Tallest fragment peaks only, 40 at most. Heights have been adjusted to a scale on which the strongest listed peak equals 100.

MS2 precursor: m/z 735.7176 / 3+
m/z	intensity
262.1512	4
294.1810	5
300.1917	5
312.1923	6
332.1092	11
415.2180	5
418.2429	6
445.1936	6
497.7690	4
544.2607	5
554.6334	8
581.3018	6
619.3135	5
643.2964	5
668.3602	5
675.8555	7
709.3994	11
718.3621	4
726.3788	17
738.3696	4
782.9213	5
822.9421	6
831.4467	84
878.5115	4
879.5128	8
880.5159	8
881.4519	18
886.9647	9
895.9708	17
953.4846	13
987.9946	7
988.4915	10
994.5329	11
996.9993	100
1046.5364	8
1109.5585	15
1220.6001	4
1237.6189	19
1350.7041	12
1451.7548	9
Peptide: LVSDEPLTLQDIGDKYGVSR
Est. probability: 99%
Modified residues: none
Elemental formula: C96H157N25O34
Calculated monoisotopic mass: 2204.1325 Da
Precursor error: -0.7 ppm
Bond coverage: 16 of 19
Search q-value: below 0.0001
Source protein: RNA polymerase sigma factor (sigE, Q1D016)
Protein positions: 226-245
Organism: Myxococcus xanthus
Order not fixed by the main ion series: G13-D14, G17-V18, S19-R20
Fragment matches: 262.1512 = y2 | 294.1810 = PLT-H2O internal | 300.1917 = b3 | 312.1923 = PLT internal | 332.1092 = SDE internal | 415.2180 = b4 | 418.2429 = y4 | 497.7690 = y9^2 | 544.2607 = b5 | 581.3018 = y5 | 619.3135 = y11^2 | 668.3602 = PLTLQD internal | 675.8555 = y12^2 | 709.3994 = y6 | 726.3788 = y13^2 | 782.9213 = y14^2 | 822.9421 = y15-NH3^2 | 831.4467 = y15^2 | 881.4519 = y8 | 886.9647 = y16-H2O^2 | 895.9708 = y16^2 | 953.4846 = y17^2 | 987.9946 = y18-H2O^2 | 988.4915 = y18-NH3^2 | 994.5329 = y9 | 996.9993 = y18^2 | 1046.5364 = y19^2 | 1109.5585 = y10 | 1220.6001 = y11-NH3 | 1237.6189 = y11 | 1350.7041 = y12 | 1451.7548 = y13

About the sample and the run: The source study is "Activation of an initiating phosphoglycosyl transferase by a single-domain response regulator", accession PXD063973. Material from Myxococcus xanthus DK 1622 was analysed. Sample details: strain: DK1622 background; material: cells. Proteolysis: trypsin. The peptide ions were fragmented by HCD; the mass spectrometer was Orbitrap Exploris 480.